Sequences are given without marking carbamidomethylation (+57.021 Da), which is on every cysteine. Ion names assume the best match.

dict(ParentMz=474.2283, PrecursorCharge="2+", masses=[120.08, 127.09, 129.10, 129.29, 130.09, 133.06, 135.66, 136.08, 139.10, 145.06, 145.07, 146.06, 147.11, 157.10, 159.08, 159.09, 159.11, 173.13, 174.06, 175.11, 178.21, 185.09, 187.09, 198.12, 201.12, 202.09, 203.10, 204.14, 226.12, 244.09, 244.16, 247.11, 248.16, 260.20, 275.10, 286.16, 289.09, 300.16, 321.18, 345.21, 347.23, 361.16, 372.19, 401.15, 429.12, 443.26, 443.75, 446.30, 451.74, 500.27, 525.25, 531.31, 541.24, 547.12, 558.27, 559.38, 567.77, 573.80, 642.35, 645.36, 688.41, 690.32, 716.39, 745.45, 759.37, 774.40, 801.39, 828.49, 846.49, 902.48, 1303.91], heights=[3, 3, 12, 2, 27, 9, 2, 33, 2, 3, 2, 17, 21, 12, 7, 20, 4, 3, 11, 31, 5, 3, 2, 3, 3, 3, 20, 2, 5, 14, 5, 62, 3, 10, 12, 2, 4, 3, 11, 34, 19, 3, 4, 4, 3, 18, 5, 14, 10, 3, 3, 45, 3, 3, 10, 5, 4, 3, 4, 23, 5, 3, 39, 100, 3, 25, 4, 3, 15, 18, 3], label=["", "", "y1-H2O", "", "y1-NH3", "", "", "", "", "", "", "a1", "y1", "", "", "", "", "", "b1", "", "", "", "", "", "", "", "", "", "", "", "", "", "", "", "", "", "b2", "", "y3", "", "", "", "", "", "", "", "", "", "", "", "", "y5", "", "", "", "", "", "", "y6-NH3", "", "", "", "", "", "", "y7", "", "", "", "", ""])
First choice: (+42.01)-MDQPLSSK
Probability: 95%
Chemical formula: C39H66N10O15S; Matched intensity: 21%; Backbone bonds with an ion: 5 of 7; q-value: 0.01; Protein match: Vacuolar protein sorting-associated protein 33B (LOC113493782, A0A7E5VH02); Location: 1-8; Neutral mass: 946.442 Da

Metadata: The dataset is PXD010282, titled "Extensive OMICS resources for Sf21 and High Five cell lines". Species listed for the study: Spodoptera frugiperda and Trichoplusia ni. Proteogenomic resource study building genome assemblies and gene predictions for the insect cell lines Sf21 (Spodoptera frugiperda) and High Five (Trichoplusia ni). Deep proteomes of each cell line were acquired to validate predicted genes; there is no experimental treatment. Recorded for this sample: strain: High Five; material: cells; extract: tryptic peptides, high pH reversed-phase prefractionated; method: MaxQuant Andromeda peak list, HCD FTMS. Peptides were produced with trypsin as the protease. The software merged each recognised isotope cluster into one peak at charge 1.